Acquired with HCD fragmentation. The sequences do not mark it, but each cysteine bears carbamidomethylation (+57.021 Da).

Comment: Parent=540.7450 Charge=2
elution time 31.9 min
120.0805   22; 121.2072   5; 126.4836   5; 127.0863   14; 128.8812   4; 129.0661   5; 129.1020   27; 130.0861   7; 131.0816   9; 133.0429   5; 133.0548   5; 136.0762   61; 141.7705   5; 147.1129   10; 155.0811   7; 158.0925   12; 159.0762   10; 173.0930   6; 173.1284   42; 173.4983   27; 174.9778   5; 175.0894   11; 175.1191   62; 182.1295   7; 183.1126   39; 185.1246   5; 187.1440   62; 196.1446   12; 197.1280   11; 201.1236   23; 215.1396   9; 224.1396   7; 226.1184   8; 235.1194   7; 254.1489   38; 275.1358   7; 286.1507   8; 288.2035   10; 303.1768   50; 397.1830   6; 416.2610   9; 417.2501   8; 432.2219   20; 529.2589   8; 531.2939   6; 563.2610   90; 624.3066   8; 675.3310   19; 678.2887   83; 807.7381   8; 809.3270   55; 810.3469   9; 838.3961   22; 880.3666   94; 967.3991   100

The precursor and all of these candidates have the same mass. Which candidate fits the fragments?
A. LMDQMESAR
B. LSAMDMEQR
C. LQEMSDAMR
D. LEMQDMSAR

LSAMDMEQR (B).

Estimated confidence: confident, 99%
Fragment ions: int SA-CO at 131.0816, y1-NH3 at 158.0925, int SA at 159.0762, a2 at 173.1284, y1 at 175.1191, b2-H2O at 183.1126, b2 at 201.1236, b3-H2O at 254.1489, y2-NH3 at 286.1507, y2 at 303.1768, y3 at 432.2219, y4 at 563.2610, y5 at 678.2887, y6 at 809.3270, y7 at 880.3666, y8 at 967.3991